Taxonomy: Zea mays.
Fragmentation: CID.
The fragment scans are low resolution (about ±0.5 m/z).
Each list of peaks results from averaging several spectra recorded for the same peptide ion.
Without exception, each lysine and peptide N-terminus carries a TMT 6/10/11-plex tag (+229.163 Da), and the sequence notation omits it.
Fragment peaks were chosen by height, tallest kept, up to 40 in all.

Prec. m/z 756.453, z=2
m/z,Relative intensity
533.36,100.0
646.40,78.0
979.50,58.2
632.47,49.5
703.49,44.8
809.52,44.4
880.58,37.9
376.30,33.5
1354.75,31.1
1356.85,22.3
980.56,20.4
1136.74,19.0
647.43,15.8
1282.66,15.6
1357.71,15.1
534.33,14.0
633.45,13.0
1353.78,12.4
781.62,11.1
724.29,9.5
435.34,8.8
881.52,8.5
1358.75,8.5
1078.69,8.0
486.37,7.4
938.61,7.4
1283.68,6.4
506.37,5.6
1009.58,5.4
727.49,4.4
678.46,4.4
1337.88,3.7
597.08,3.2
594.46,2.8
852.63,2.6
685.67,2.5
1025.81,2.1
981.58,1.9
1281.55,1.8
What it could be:
- FGVIYAGAQK - confident
Mods: only the fixed ones; Calculated monoisotopic mass: 1510.8913 Da
Ions assigned: y1 +K at 376.30, y4 +GAQ at 632.47, y5 +A at 703.49, y7 +IY at 979.50, y8 +V at 1078.69, b3 +FGV at 533.36, b4 +I at 646.40, b5 +Y at 809.52, b6 +A at 880.58, b9 +GAQ at 1136.74, y2-18 at 486.37, a5 at 781.62, a6 at 852.63, b3 iso1 at 534.33, y4 iso1 at 633.45, b4 iso1 at 647.43, b6 iso1 at 881.52, y7 iso1 at 980.56